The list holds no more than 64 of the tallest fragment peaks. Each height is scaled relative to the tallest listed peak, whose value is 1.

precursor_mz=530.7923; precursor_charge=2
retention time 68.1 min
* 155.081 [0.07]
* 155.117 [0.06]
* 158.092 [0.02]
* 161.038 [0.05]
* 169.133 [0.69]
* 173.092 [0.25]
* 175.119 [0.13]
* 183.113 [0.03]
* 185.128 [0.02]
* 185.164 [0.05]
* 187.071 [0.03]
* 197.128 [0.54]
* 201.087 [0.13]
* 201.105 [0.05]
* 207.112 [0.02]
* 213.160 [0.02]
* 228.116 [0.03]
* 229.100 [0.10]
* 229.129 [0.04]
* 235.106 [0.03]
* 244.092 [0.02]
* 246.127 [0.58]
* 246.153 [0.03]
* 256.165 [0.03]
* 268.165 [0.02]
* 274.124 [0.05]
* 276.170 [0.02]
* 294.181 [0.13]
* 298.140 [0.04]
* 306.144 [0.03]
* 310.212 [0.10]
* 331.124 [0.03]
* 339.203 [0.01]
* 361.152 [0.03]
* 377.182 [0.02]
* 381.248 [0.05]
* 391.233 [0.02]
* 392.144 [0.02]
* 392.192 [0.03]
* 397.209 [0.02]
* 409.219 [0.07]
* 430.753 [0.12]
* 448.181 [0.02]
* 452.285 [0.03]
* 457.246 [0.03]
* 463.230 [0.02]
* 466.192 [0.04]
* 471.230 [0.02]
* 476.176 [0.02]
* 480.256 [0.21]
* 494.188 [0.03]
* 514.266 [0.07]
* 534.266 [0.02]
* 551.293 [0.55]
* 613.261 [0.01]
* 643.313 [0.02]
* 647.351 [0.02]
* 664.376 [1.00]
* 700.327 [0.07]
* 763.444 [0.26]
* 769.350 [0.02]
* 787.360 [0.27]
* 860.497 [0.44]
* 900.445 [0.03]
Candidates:
1. AEPVIAAYAR | confident
Precursor mass error: -1.2 ppm
Explained intensity: 72%
Bonds covered: 8 of 9
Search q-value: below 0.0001
From protein: 6-phosphogluconate dehydrogenase domain protein (SPO0792, Q5LVB0)
Location: 148-157
Taxon: Ruegeria pomeroyi
Stretches of unproven order: A1-E2
Annotation: 175.119 y1, 246.153 y2, 409.219 y3, 480.256 y4, 551.293 y5, 664.376 y6, 763.444 y7, 860.497 y8, 430.753 y8(2+), 201.087 b2, 298.140 b3, 397.209 b4, 158.092 y1-17, 229.129 y2-17, 392.192 y3-17, 463.230 y4-17, 534.266 y5-17, 647.351 y6-17, 173.092 a2, 169.133 int. PV-28, 185.128 int. IA, 185.164 int. VI-28, 197.128 int. PV, 207.112 int. AY-28, 213.160 int. VI, 235.106 int. AY, 256.165 int. IAA, 306.144 int. AAY, 310.212 int. PVI, 377.182 int. AAYA, 381.248 int. PVIA, 452.285 int. PVIAA

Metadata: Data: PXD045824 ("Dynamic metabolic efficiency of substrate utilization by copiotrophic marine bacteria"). The study's record names Alteromonas macleodii and Ruegeria pomeroyi DSS-3. Recorded for this sample: strain: DSS-3; material: cells; medium: acetate. Peptides were generated by digestion with trypsin. These spectra were measured on Orbitrap Fusion.